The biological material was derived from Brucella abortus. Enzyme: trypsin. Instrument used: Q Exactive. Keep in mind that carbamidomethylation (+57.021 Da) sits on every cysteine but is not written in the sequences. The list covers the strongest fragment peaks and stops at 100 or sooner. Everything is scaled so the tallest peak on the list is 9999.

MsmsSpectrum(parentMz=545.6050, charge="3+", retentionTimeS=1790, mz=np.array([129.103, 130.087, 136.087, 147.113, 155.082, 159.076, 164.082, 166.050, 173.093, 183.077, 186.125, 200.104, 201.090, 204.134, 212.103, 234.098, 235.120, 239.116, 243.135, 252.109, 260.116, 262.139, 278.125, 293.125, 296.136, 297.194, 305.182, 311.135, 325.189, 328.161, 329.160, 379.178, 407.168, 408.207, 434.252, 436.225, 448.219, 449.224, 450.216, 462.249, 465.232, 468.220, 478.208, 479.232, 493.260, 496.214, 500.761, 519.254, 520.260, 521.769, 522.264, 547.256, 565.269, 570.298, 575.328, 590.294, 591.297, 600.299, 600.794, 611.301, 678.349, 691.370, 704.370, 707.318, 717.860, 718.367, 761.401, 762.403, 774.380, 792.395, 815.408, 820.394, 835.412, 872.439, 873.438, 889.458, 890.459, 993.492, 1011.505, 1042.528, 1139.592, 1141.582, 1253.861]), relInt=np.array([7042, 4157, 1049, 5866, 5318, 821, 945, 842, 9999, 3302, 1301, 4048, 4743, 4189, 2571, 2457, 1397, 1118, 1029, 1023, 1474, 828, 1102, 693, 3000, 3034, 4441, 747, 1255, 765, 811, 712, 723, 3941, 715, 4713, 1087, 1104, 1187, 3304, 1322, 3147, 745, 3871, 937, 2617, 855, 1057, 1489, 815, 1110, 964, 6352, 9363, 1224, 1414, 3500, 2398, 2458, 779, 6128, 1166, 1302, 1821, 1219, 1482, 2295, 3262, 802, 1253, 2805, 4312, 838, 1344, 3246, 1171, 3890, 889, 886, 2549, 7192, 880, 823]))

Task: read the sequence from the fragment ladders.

The neutral mass of the precursor (m/z 545.6050, 3+) is 1633.793 Da.

y ions: C-terminus first, starting mass water plus a proton (19.018):
y1 147.113: +128.095 = K
y2 204.134: +57.021 = G
y3 305.182: +101.048 = T
y4 436.225: +131.043 = M
y5 565.269: +129.044 = E
y6 678.349: +113.080 = L/I
y7 815.408: +137.059 = H
y(n) 1042.528: +227.120 = possibly A + R, or L/I + N, or Q + V (order not shown)
y(n) 1139.592: +97.064 = P
From the last y ion to the whole peptide (MH+): 495.21 = unidentified residues

b series (read from the N-terminus; start 1.007, a proton):
b2 201.090: +200.083 = possibly A + E (order not shown)
b(n) 496.214: +295.124 = unidentified residues
b(n) 707.318: +211.104 = possibly N + P (order not shown)
b(n) 820.394: +113.076 = L/I

Across the two ladders, b 707.318 to the complement of y 1042.528: 114.04 = perhaps N, or G + G

So far the sequence reads {200.083}{295.124}P{114.04}LHLEMTGK, with masses in place of the unread parts. Each L may be isoleucine.

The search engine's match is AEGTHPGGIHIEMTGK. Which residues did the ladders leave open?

200.083 Da is AE, whose residues add up to 200.080.
295.124 Da is GTH, whose residues add up to 295.128.
114.04 Da is GG, whose residues add up to 114.043.
Total: 1633.788 Da calculated, 1633.793 Da from the precursor.

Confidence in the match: 99%
Interpreted peaks: 129.103 (y1-H2O+); 130.087 (y1-NH3+); 147.113 (y1+); 155.082 (int PG); 159.076 (int GT); 173.093 (a2+); 183.077 (b2-H2O+); 186.125 (y2-H2O+); 201.090 (b2+); 204.134 (y2+); 212.103 (int PGG); 235.120 (int HP); 239.116 (int TH); 243.135 (int IE); 278.125 (int GTH-H2O); 296.136 (int GTH); 305.182 (y3+); 325.189 (int PGGI); 408.207 (y7++); 436.225 (y4+); 462.249 (int PGGIH); 468.220 (a5+); 478.208 (b5-H2O+); 479.232 (b10++); 493.260 (y9++); 496.214 (b5+); 521.769 (y10++); 547.256 (y5-H2O+); 565.269 (y5+); 570.298 (y11++); 575.328 (int PGGIHI); 591.297 (b12-H2O++); 600.299 (b12++); 678.349 (y6+); 707.318 (b8+); 717.860 (y14++); 718.367 (y14++ isotope); 792.395 (a9+); 815.408 (y7+); 820.394 (b9+); 1042.528 (y10+); 1139.592 (y11+)
Likely also present: AQQAVAAWDK (2+, m/z 544.28): 200.104 (b2+); 262.139 (y2+); 328.161 (b3+); 448.219 (y3+); 519.254 (y4+); 590.294 (y5+)